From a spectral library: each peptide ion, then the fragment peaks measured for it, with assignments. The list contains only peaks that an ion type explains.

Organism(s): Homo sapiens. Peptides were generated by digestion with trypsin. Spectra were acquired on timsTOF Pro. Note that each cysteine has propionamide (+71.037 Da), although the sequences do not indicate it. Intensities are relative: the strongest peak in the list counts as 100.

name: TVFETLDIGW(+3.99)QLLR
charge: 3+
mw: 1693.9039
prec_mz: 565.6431
productMz: [288.207,330.169,348.197,360.158,378.166,401.290,459.214,477.237,512.327,529.348,578.286,702.395,719.417,759.420,776.443,788.385,806.385,889.542,1004.550]
ab: [12,8,16,20,20,10,6,15,8,74,7,6,15,7,100,7,8,13,23]
assignment: ["y2+","internal TLD","b3+","internal FET-H2O","internal FET","y3+","internal ETLD","b4+","y4-NH3+","y4+","b5+","y5-NH3+","y5+","y6-NH3+","y6+","b7-H2O+","b7+","y7+","y8+"]
Estimated probability: 90%